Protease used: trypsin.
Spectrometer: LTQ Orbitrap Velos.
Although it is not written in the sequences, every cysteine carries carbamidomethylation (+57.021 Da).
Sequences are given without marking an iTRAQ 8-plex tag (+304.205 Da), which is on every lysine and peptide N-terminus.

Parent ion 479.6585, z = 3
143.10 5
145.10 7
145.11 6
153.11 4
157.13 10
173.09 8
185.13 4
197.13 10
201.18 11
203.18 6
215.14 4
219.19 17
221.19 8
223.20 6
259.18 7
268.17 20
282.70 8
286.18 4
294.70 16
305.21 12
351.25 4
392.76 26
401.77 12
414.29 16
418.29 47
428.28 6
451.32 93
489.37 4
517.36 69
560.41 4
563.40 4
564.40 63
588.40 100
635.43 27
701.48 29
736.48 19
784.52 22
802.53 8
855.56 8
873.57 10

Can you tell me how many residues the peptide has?
Its length is 8 residues.

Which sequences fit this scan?
  LVALTALK (0.99)

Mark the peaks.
{"y1": 451.32, "y2": 564.40, "y2²⁺": 282.70, "y3": 635.43, "y4": 736.48, "b1": 418.29, "b2": 517.36, "b3": 588.40, "b4": 701.48, "b5": 802.53, "b6": 873.57, "b5-H2O": 784.52, "b6-H2O": 855.56, "a2": 489.37, "a3": 560.41, "int. TA-CO": 145.10, "int. AL-CO": 157.13, "int. TA": 173.09, "int. AL": 185.13, "int. LT-H2O": 197.13, "int. LT": 215.14, "int. ALT-H2O": 268.17, "int. ALT": 286.18, "intact tag": 305.21}

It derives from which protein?
Importin N-terminal domain-containing protein (PHATRDRAFT_29967, B7G8T5), residues 200 to 207.

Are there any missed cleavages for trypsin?
No missed sites.